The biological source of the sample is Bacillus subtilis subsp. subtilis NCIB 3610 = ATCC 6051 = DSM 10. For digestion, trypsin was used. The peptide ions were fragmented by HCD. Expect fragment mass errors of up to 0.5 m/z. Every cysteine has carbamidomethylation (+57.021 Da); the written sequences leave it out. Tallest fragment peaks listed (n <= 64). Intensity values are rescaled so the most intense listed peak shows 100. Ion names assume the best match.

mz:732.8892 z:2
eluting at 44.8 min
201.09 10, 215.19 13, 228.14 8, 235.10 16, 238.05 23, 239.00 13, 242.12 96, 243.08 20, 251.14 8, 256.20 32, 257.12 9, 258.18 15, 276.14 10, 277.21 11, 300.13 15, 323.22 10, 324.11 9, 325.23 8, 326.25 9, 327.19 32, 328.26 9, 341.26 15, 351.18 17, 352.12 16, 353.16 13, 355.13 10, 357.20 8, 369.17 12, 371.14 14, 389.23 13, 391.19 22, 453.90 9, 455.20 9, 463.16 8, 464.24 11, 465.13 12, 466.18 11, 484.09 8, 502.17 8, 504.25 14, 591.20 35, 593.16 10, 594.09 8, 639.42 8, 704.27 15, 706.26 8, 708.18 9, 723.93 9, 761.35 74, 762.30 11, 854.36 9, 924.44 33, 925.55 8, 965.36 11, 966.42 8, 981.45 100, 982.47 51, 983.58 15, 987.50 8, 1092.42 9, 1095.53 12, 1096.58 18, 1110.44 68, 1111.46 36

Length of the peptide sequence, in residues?
Length: 14 residues.

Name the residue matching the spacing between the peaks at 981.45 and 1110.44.
gap=128.99; residue=glutamate (E); residue mass=129.04

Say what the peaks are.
{"y3": 391.19, "y4": 504.25, "y5": 591.20, "y7": 761.35, "y8": 924.44, "y9": 981.45, "y10": 1110.44, "b3": 242.12, "b4": 355.13, "b5": 484.09, "a4": 327.19, "b7 or y6": 704.27, "precursor-18^2": 723.93, "y7 iso1": 762.30, "y8 iso1": 925.55, "y9 iso1": 982.47, "y10 iso1": 1111.46}

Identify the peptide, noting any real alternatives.
IAGLEGYGLSISER (firm, 99%)

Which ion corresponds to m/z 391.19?
For m/z 391.19, the assignment is y3: the last 3 residues (SER), charge 1+.

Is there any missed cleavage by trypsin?
No missed cleavages.